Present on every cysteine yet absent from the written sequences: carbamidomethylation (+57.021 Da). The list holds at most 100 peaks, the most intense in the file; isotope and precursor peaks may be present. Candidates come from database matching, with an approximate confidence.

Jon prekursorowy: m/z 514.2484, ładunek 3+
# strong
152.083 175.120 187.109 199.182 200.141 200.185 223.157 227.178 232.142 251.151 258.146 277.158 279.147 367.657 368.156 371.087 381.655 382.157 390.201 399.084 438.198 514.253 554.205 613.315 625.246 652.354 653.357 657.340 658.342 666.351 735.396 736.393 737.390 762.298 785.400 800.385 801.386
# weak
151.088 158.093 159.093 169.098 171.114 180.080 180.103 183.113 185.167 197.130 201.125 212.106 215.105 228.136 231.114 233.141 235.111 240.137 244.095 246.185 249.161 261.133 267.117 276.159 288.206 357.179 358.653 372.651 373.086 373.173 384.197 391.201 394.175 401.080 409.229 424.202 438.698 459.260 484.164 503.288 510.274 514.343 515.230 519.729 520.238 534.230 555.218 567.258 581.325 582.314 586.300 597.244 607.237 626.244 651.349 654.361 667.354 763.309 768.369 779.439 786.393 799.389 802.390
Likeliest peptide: [Acetyl]-HVDCAHIYLNEK [medium]
Matched peaks:
ion	m/z
a1	152.08
b1	180.08
a2	251.15
y2-H2O	258.15
b2-H2O	261.13
y2	276.16
b2	279.15
internal-LNE	357.18
b6-H2O 2+	372.65
y3-NH3	373.17
b6 2+	381.66
b6 2+ isotope	382.16
y3	390.20
internal-YLN	391.20
b3	394.18
b7 2+	438.20
b7 2+ isotope	438.70
internal-DCAH	484.16
y4	503.29
prec 3+	514.25
b8 2+	519.73
b4	554.21
b9-H2O 2+	567.26
b5-H2O	607.24
b5	625.25
b5 isotope	626.24
y5	666.35
y5 isotope	667.35
b6	762.30
y6	779.44

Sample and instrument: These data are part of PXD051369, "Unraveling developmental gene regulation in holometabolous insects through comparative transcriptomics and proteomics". Species: Bombyx mori. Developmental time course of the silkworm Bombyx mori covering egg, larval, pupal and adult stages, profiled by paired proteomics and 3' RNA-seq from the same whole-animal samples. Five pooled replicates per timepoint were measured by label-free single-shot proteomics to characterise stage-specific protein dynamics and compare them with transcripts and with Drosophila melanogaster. Sample conditions: material: whole animal; time: egg, freshly laid (white); stage: egg. Proteolysis: trypsin. The peptide ions were fragmented by HCD; the mass spectrometer was Orbitrap Exploris 480.